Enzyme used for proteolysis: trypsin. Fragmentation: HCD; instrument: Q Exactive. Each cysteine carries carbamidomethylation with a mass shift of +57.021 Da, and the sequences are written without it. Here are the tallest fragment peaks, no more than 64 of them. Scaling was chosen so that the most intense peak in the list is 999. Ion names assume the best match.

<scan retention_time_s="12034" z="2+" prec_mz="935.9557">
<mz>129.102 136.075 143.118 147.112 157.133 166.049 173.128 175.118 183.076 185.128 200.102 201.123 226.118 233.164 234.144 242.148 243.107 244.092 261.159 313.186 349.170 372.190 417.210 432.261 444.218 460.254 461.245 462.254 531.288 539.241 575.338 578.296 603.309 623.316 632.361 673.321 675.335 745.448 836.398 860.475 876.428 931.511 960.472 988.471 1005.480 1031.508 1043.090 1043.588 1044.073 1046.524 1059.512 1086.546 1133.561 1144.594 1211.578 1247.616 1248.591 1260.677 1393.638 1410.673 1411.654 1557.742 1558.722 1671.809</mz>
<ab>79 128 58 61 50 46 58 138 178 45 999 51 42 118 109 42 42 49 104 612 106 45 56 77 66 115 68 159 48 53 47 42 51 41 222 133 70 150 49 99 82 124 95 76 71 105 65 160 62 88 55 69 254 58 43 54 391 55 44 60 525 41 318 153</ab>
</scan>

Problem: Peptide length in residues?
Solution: The peptide has 17 residues.

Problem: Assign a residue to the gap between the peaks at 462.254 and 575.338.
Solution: Delta = 113.084; match: leucine or isoleucine (L/I) (residue mass 113.084).

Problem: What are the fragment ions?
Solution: 129.10 is y1-H2O, 136.08 is Y immonium, 147.11 is y1, 183.08 is b2-NH3, 200.10 is b2, 233.16 is int. LF-CO, 234.14 is y2, 242.15 is int. QL, 261.16 is int. LF, 313.19 is b3, 349.17 is y3, 432.26 is a4, 460.25 is b4, 462.25 is y4, 575.34 is y5, 623.32 is b5, 632.36 is y6, 745.45 is y7, 860.48 is y8, 931.51 is y9, 1046.52 is y10, 1133.56 is y11, 1248.59 is y12, 1393.64 is y13-H2O, 1411.65 is y13, 1558.72 is y14, 1671.81 is y15

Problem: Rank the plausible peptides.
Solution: AQLFYDSDADLGLLN(+0.98)SK 99%

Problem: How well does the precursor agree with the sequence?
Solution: The theoretical m/z is 935.9571, which gives an error of -1.5 ppm.

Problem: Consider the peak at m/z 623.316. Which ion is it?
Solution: m/z 623.316, ion b5, the first 5 residues (AQLFY), charge 1+.

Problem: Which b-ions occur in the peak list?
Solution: b2, b3, b4 and b5.